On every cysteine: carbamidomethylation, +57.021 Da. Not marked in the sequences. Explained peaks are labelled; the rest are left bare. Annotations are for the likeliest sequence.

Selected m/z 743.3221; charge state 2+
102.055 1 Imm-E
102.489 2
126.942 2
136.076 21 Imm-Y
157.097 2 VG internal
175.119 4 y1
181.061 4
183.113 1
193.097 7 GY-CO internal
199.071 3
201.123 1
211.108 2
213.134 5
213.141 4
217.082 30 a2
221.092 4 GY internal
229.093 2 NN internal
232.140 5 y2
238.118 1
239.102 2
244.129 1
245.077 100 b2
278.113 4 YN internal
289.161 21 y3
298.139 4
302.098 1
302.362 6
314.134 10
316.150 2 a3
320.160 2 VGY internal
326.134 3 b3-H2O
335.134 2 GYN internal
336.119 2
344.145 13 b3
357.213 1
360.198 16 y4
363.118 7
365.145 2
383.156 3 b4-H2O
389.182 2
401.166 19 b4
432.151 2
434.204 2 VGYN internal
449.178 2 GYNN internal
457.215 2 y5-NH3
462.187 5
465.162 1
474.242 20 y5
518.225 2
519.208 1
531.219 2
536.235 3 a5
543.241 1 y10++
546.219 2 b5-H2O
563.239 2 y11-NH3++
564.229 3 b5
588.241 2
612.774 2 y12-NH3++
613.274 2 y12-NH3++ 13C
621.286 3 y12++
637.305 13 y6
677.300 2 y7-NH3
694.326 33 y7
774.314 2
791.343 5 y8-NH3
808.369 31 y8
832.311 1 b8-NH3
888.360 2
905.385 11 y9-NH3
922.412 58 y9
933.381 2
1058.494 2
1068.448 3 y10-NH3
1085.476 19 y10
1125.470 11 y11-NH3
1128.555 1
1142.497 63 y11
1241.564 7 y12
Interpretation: DEVGYNNGYNAGGR (prob. 0.99)
Modified residues: none
Molecular formula: C61H88N20O24
Theoretical neutral mass: 1484.6280 Da
Cleavages seen: 12 of 13
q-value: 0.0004
Neutral mass: 1484.630 Da
Order not fixed by the main ion series: D1-E2

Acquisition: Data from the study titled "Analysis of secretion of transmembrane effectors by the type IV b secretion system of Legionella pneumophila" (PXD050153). Sample origin: Legionella pneumophila. The peptides result from digestion with trypsin. Data were collected with HCD fragmentation on Q Exactive.